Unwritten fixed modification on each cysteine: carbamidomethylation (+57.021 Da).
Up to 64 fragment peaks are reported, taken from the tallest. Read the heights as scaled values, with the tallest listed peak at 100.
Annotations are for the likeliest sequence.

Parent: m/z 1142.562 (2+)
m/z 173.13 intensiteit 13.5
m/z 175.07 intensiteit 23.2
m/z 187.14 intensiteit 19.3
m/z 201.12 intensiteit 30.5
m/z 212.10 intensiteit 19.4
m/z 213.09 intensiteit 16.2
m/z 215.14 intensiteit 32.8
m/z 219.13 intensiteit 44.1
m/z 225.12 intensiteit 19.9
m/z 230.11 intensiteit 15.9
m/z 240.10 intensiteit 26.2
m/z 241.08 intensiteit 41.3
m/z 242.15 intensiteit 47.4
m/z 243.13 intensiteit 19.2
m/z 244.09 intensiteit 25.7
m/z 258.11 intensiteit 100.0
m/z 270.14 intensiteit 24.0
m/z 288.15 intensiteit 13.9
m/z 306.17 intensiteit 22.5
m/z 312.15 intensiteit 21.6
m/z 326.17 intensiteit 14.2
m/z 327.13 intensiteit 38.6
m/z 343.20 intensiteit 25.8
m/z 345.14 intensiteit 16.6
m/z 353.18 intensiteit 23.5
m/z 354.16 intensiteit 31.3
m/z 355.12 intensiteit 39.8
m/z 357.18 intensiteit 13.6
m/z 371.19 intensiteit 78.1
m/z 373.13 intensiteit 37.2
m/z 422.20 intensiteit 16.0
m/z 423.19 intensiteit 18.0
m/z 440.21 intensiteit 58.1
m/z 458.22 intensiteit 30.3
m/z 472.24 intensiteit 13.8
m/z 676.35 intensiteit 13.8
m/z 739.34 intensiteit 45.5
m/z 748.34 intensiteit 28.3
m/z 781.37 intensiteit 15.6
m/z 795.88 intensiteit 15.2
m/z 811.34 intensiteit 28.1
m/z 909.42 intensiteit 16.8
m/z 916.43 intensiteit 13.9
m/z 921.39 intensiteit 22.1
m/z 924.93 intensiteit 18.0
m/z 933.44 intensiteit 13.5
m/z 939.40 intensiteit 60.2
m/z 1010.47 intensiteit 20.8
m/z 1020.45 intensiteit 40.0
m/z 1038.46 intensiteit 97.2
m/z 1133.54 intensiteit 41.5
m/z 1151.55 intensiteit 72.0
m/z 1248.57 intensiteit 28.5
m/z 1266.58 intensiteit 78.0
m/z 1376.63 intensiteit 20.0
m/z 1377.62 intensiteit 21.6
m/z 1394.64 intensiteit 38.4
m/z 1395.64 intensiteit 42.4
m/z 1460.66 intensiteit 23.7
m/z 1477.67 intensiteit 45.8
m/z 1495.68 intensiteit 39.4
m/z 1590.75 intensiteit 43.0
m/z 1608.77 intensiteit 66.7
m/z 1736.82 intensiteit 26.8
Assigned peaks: 175.07 is int(SS); 187.14 is int(TL-CO); 201.12 is y2-H2O; 212.10 is int(QT-H2O); 215.14 is int(TL); 219.13 is y2; 225.12 is int(EL-H2O); 230.11 is int(QT); 240.10 is int(QE-H2O); 241.08 is b2-H2O; 242.15 is int(LQ); 243.13 is int(EL); 244.09 is int(EN); 258.11 is int(QE); 288.15 is y3-H2O; 306.17 is y3; 343.20 is int(QTL); 345.14 is a3; 353.18 is int(LQE-H2O); 355.12 is b3-H2O; 357.18 is int(ENL); 371.19 is int(LQE); 373.13 is b3; 458.22 is int(LDQT); 472.24 is int(TLQE); 676.35 is y6; 739.34 is b13-H2O++; 748.34 is b13++; 795.88 is b14-H2O++; 811.34 is b7; 921.39 is b8-H2O; 924.93 is b16-NH3++; 933.44 is b16++; 939.40 is b8; 1010.47 is a9; 1020.45 is b9-H2O; 1038.46 is b9; 1151.55 is b10; 1248.57 is b11-H2O; 1266.58 is b11; 1376.63 is b12-H2O; 1377.62 is b12-H2O M+1; 1394.64 is b12; 1395.64 is b12 M+1; 1477.67 is b13-H2O; 1495.68 is b13; 1590.75 is b14-H2O; 1608.77 is b14; 1736.82 is b15
Putative IDs:
  EENLGMHQVLDQTLQELSSL [0.99]
Modifications: none
Explained intensity: 82%

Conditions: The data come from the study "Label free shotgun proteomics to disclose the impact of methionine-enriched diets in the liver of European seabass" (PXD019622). Species sampled: Dicentrarchus labrax. Protein digestion was performed with trypsin. The mass spectrometer was Q Exactive.